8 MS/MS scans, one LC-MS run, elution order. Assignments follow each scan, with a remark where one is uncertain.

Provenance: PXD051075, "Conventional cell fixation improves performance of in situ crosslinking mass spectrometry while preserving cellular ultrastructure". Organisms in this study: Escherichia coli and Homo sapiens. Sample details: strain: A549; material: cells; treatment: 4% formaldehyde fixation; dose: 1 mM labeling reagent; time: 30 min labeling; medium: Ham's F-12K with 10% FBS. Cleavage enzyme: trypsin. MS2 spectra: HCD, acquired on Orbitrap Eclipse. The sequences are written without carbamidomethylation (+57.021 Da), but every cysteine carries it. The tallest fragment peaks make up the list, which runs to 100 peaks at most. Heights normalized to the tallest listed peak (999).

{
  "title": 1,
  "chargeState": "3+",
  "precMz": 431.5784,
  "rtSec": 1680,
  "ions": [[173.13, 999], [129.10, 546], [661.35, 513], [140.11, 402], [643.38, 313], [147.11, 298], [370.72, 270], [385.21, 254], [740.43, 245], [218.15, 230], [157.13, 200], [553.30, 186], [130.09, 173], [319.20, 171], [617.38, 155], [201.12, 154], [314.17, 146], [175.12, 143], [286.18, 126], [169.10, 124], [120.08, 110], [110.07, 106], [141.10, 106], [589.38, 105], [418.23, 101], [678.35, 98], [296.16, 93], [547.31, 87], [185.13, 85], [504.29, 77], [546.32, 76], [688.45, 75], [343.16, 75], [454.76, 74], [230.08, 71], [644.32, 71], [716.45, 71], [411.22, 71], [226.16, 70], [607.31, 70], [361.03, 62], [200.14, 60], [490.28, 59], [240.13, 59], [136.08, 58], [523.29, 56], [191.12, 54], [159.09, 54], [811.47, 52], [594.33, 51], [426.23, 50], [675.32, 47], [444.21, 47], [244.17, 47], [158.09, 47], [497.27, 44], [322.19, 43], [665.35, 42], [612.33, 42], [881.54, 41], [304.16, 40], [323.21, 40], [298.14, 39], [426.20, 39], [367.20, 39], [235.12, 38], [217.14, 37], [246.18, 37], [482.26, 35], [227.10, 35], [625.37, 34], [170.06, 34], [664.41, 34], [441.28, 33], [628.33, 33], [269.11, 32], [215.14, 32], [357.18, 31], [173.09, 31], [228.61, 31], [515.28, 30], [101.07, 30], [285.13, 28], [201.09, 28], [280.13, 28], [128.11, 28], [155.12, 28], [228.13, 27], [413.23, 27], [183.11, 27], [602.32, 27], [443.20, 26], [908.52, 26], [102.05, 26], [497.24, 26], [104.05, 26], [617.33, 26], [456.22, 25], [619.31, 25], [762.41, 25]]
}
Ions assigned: 129.10 [y_1-H2O]; 643.38 [y_6]; 147.11 [y_1]; 370.72 [y_7++]; 385.21 [b_3]; 740.43 [y_7]; 218.15 [y_2]; 157.13 [a_1]; 553.30 [b_5]; 130.09 [y_1-NH3]; 201.12 [y_2-NH3]; 314.17 [b_2]; 286.18 [a_2]; 418.23 [y_4]; 296.16 [b_2-H2O]; 546.32 [y_5]; 454.76 [y_9++]; 200.14 [y_2-H2O]; 490.28 [y_10++]; 240.13 [int(APA)]; 523.29 [int(PPKAE)]; 811.47 [y_8]; 594.33 [int(PPKAEA)]; 426.23 [int(PKAE)]; 497.27 [int(PKAEA)]; 322.19 [y_6++]; 323.21 [int(PPK)]; 298.14 [int(EAP)]; 367.20 [b_3-H2O]; 482.26 [b_4]; 625.37 [y_6-H2O]; 280.13 [int(EAP-H2O)]; 908.52 [y_9]; 102.05 [imm(E)]
Interpretation: K[Propionyl]EAPAPPKAEAK, probability 50%; else [Propionyl]-KEAPAPPKAEAK, probability 40%
These differ only in where the modification sits.

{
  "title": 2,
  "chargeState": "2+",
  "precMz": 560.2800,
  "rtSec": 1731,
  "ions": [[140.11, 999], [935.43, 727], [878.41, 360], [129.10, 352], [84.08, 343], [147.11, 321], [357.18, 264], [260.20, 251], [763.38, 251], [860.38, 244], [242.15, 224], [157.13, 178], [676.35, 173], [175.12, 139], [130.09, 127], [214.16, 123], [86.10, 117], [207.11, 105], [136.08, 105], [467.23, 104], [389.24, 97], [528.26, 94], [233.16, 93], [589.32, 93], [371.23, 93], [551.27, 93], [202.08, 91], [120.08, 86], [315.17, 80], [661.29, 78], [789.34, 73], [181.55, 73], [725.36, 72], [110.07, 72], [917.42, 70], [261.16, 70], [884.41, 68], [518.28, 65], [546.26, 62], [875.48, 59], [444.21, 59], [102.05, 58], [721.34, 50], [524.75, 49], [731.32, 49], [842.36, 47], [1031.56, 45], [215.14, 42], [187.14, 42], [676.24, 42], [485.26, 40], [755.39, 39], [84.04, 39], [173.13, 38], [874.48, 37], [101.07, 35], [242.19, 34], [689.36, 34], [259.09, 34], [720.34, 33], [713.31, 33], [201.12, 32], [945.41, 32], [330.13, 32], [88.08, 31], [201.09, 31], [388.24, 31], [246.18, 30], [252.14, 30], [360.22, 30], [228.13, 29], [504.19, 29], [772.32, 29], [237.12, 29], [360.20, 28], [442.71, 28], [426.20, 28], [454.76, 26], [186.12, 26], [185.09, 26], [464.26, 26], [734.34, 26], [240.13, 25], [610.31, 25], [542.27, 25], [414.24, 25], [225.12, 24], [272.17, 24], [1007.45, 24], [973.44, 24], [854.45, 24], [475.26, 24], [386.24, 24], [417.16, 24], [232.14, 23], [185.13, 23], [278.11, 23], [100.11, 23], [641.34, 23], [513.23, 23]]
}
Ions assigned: 935.43 [y_9]; 878.41 [y_8]; 129.10 [y_1-H2O]; 84.08 [imm(K-NH3)]; 147.11 [y_1]; 357.18 [b_3]; 260.20 [y_2]; 763.38 [y_7]; 242.15 [b_2]; 157.13 [a_1]; 676.35 [y_6]; 130.09 [y_1-NH3]; 214.16 [a_2]; 86.10 [imm(L/I)]; 389.24 [y_3]; 589.32 [y_5]; 371.23 [y_3-H2O]; 551.27 [precursor-H2O++]; 917.42 [y_9-H2O]; 518.28 [y_4]; 444.21 [b_4]; 102.05 [imm(E)]; 731.32 [b_7]; 842.36 [b_8-H2O]; 84.04 [imm(E-H2O)]; 242.19 [y_2-H2O]; 259.09 [int(EE)]; 713.31 [b_7-H2O]; 330.13 [int(AEE)]; 201.09 [int(AE)]; 426.20 [b_4-H2O]; 225.12 [b_2-NH3]; 973.44 [b_9]; 417.16 [int(SAEE)]; 185.13 [b_1]; 513.23 [b_5-H2O]
Interpretation: [Propionyl]-KGDSSAEELK, probability 60%; else K[Propionyl]GDSSAEELK, probability 30%
These differ only in where the modification sits.

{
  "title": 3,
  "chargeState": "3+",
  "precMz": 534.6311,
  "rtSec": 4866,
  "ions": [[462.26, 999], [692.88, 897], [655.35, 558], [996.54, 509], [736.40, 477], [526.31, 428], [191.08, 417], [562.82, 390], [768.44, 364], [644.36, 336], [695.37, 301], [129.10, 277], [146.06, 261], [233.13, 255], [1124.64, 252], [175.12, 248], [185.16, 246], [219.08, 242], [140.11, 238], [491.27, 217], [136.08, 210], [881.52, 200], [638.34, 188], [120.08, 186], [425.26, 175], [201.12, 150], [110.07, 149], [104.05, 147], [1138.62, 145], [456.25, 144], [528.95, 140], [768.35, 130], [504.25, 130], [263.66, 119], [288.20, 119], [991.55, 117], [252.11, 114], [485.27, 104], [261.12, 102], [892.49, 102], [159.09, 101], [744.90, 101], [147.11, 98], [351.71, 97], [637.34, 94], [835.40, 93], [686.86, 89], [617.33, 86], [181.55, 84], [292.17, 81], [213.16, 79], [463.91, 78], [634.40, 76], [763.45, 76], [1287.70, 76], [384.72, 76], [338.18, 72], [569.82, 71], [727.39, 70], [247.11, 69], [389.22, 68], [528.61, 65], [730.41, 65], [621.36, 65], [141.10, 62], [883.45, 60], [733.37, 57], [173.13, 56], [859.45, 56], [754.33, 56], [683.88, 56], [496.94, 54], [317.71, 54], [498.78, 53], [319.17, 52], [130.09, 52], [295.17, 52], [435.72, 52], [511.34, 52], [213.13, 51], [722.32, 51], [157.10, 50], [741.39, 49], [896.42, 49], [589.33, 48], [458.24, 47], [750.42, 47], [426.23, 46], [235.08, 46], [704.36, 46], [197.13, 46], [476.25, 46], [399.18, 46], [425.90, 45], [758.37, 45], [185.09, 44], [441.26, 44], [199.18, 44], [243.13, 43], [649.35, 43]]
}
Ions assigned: 695.37 [y_10++]; 129.10 [y_1-H2O]; 185.16 [a_2]; 638.34 [y_9++]; 120.08 [imm(F)]; 110.07 [imm(H)]; 1138.62 [y_8]; 991.55 [y_7]; 892.49 [y_6]; 744.90 [y_11++]; 147.11 [y_1]; 686.86 [y_10-NH3++]; 213.16 [b_2]; 463.91 [y_10+++]; 634.40 [y_4]; 763.45 [y_5]; 569.82 [y_8++]; 496.94 [y_11+++]; 317.71 [y_4++]; 130.09 [y_1-NH3]; 426.23 [y_9+++ iso1]; 425.90 [y_9+++]
Interpretation: LVNHFVEEFK[Propionyl]RK, probability 60%

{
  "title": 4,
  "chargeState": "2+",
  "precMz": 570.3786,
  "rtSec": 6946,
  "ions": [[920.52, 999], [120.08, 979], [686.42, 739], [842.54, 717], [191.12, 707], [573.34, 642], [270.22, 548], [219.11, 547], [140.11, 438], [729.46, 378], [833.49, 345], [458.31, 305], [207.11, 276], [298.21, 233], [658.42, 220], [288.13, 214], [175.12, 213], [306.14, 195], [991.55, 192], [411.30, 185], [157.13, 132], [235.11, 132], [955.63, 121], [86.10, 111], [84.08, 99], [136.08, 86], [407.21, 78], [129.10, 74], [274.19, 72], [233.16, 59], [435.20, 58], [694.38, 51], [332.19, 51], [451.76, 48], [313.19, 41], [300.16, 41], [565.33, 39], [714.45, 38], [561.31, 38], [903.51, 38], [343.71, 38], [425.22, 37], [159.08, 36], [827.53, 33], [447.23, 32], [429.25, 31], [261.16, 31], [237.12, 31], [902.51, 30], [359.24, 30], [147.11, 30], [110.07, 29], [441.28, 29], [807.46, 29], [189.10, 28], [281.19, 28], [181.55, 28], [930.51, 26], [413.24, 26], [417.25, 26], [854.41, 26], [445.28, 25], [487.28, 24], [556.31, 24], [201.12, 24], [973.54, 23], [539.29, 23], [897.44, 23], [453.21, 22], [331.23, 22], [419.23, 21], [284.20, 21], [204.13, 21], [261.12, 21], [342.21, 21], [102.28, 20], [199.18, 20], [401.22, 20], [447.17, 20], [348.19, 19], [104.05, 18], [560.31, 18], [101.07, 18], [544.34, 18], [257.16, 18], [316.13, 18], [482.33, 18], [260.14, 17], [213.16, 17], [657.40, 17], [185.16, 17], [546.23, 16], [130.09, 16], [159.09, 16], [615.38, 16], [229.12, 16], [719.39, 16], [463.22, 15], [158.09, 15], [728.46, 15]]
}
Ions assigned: 842.54 [y_7]; 270.22 [a_2]; 729.46 [y_6]; 458.31 [y_3]; 298.21 [b_2]; 658.42 [y_5]; 175.12 [y_1]; 411.30 [b_3]; 157.13 [a_1]; 955.63 [y_8]; 86.10 [imm(L/I)]; 359.24 [y_2]; 441.28 [y_3-NH3]; 281.19 [b_2-NH3]; 342.21 [y_2-NH3]; 482.33 [b_4]; 158.09 [y_1-NH3]
Interpretation: K[Propionyl]LLASLVK[Propionyl]R, probability 90%
Mass error: -1.0 ppm

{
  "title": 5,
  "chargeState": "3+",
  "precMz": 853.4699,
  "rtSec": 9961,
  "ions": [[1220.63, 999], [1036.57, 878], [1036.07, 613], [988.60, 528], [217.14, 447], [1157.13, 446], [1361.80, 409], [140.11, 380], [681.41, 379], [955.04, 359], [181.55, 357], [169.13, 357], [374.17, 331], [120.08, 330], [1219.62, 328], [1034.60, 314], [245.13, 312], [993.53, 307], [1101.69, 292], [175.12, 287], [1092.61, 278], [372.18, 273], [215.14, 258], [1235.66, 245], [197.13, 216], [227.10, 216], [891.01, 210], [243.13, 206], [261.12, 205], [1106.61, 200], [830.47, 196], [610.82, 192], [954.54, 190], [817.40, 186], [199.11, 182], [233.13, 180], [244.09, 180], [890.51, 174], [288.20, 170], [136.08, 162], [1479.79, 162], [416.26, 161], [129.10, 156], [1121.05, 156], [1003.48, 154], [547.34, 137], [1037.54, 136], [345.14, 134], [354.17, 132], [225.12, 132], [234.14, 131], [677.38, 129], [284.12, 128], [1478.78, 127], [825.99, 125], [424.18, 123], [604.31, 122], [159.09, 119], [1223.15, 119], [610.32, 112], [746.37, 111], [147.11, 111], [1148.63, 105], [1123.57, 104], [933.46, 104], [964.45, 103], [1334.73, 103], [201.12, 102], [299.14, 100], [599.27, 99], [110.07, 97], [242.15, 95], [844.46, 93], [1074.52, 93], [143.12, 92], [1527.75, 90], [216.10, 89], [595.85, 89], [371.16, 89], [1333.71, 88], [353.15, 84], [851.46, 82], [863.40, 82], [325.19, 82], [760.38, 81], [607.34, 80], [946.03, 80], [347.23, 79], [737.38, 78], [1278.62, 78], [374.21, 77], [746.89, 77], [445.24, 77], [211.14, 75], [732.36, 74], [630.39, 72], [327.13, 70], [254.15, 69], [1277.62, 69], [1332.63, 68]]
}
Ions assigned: 1036.57 [y_17++ iso1]; 1036.07 [y_17++]; 217.14 [a_2]; 1157.13 [y_19++]; 955.04 [y_16++ iso1]; 374.17 [b_3]; 1034.60 [y_10]; 245.13 [b_2]; 175.12 [y_1]; 1092.61 [y_18++]; 891.01 [y_15++ iso1]; 954.54 [y_16++]; 890.51 [y_15++]; 136.08 [imm(Y)]; 416.26 [y_4]; 677.38 [y_12++]; 825.99 [y_14++]; 1148.63 [y_19-NH3++]; 242.15 [int(ALG)]; 1074.52 [b_8-NH3]; 595.85 [y_11++]; 946.03 [y_16-NH3++]
Interpretation: LMEIYQEK[Propionyl]LYRPPPVLDALGR selected as M+1, probability 90%

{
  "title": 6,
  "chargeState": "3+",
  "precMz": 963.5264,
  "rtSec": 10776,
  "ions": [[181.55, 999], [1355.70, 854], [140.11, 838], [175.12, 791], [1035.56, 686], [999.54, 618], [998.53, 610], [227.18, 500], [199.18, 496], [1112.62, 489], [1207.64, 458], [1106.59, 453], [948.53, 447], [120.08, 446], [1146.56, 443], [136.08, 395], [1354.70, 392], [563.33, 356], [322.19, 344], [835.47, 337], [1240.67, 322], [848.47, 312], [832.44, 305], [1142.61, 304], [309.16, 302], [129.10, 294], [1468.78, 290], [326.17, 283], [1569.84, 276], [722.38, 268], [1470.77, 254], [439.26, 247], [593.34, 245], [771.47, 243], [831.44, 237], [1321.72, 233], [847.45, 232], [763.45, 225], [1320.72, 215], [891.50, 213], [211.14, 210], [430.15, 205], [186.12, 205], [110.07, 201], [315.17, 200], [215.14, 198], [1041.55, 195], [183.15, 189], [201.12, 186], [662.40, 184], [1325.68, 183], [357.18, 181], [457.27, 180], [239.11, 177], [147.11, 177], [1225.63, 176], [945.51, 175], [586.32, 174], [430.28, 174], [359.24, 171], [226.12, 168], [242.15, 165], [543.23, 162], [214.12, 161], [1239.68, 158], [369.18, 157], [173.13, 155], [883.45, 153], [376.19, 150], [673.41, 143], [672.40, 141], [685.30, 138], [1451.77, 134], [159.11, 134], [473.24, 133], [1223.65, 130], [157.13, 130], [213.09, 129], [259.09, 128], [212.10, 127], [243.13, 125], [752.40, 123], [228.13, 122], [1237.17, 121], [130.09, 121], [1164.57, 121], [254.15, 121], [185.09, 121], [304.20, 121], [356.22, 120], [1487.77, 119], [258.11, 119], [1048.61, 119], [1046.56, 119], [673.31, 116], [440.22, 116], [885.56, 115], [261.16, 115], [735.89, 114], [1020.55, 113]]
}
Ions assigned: 175.12 [y_1]; 1035.56 [y_9]; 1207.64 [y_11]; 1106.59 [y_10]; 948.53 [y_8]; 120.08 [imm(F)]; 563.33 [y_4]; 322.19 [y_2]; 1142.61 [b_11]; 1468.78 [b_15]; 326.17 [int(LDP)]; 439.26 [int(LDPL)]; 1321.72 [y_12 iso1]; 763.45 [y_6]; 1320.72 [y_12]; 891.50 [y_7]; 1041.55 [b_10]; 662.40 [y_5]; 586.32 [b_5]; 226.12 [int(PGA)]; 376.19 [b_3]; 473.24 [b_4]; 261.16 [b_2]
Interpretation: FLDPLPTSGITPGATVLTASGQTVGK[Propionyl]FR selected as M+1, probability 90%

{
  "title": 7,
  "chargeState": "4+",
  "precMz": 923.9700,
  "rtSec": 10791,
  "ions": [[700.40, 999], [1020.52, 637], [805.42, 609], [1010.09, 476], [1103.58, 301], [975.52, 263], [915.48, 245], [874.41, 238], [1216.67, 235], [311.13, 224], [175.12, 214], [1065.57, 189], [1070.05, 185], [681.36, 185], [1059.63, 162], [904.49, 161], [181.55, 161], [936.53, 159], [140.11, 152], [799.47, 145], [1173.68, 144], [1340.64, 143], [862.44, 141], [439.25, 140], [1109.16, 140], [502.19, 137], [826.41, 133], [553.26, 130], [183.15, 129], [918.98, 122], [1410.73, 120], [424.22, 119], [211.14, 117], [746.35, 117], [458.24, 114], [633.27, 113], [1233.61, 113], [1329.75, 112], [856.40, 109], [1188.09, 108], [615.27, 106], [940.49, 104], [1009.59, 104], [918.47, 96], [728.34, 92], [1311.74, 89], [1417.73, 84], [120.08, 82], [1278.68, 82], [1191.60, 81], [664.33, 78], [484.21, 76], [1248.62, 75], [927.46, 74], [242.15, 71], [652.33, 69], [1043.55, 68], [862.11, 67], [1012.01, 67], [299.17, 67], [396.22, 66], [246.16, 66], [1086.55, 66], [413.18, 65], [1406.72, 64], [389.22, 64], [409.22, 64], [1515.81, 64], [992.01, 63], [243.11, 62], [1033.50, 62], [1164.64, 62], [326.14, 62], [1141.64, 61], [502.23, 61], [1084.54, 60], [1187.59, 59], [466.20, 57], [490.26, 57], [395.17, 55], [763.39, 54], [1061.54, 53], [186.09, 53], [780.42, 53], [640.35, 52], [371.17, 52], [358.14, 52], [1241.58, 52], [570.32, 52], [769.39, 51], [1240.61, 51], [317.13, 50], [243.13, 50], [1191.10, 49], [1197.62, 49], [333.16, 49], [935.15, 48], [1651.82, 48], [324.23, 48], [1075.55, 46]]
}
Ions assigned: 700.40 [y_6]; 1020.52 [y_17++]; 874.41 [b_10]; 175.12 [y_1]; 1065.57 [y_9]; 1070.05 [y_18++]; 681.36 [int(PLLDNQ)]; 936.53 [y_8]; 799.47 [y_7]; 439.25 [int(PLLD)]; 826.41 [y_14++]; 918.98 [y_15++ iso1]; 746.35 [b_9]; 633.27 [b_8]; 856.40 [b_10-H2O]; 940.49 [y_24+++]; 918.47 [y_15++]; 728.34 [b_9-H2O]; 120.08 [imm(F)]; 1278.68 [y_11]; 1191.60 [y_20++ iso1]; 484.21 [b_7-H2O]; 1248.62 [y_21++]; 1012.01 [y_17-NH3++]; 413.18 [b_6-H2O]; 389.22 [int(GFK[Propionyl])]; 992.01 [y_16++]; 1164.64 [y_10]; 326.14 [b_5-H2O]; 502.23 [b_7]; 1084.54 [b_12]; 490.26 [y_4]; 1061.54 [y_18-NH3++]; 186.09 [b_3]; 358.14 [int(DNQ)]; 769.39 [y_13++]; 1191.10 [y_20++]; 1197.62 [b_13]; 1651.82 [y_14]; 324.23 [int(PLL)]
Interpretation: AGGSASAMLQPLLDNQVGFK[Propionyl]NMQNVEHVPLSLDR, probability 90%
Mass error: +1.6 ppm

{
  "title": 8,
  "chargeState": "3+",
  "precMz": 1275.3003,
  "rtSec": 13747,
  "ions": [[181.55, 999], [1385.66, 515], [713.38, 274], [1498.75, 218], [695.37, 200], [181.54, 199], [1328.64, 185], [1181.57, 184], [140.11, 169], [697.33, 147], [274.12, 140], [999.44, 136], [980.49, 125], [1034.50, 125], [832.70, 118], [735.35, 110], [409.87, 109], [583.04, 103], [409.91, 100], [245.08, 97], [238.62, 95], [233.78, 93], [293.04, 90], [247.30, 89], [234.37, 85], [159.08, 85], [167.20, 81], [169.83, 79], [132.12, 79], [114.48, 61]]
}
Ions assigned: 1385.66 [y_12]; 713.38 [b_8]; 1498.75 [y_13]; 695.37 [b_8-H2O]; 1328.64 [y_11]; 1181.57 [y_10]; 1034.50 [y_9]; 735.35 [y_7]
Interpretation: TGPAATTLPDGAAAESLVESSEVAVIGFFK[Propionyl]DVESDSAK selected as M+1, probability 40%